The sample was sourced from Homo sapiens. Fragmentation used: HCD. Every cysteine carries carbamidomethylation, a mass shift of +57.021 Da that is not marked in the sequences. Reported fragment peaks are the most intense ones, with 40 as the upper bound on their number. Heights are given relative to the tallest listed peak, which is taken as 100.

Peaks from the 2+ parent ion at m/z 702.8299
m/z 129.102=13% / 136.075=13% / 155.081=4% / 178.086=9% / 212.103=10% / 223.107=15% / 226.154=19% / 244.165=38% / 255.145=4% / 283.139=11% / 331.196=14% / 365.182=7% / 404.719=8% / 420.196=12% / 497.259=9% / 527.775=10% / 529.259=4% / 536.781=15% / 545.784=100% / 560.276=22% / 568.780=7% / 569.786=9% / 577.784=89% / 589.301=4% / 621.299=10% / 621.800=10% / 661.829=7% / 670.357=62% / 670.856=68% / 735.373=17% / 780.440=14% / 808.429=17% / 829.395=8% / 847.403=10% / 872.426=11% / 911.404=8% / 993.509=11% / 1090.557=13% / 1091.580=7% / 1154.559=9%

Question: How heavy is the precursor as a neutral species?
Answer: 1403.645 Da; that is (m/z − 1.00728) times 2.

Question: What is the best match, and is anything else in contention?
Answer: YSPGGAHGM[Oxidation]LSSPK
Confidence: 99%
Other candidates: n/a

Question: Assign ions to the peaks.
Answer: y_1-H2O at 129.102; imm Y at 136.075; int PGG at 212.103; a_2 at 223.107; y_2-H2O at 226.154; y_2 at 244.165; int PGGA at 283.139; y_3 at 331.196; int PGGAH at 420.196; y_11-CH4SO²⁺ at 497.259; y_11²⁺ at 529.259; y_12-CH4SO²⁺ at 545.784; y_12-H2O²⁺ at 568.780; y_12²⁺ at 577.784; y_13-CH4SO²⁺ at 589.301; y_13²⁺ at 621.299; y_13²⁺ isotope at 621.800; y_7 at 735.373; y_8-CH4SO at 808.429; y_8 at 872.426; y_11-CH4SO at 993.509; y_12-CH4SO at 1090.557; y_12 at 1154.559

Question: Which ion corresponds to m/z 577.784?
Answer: m/z 577.784: y_12²⁺, the last 12 residues (PGGAHGMLSSPK), charge 2+.

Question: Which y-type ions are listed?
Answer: y2, y3, y7, y8, y11, y12 and y13.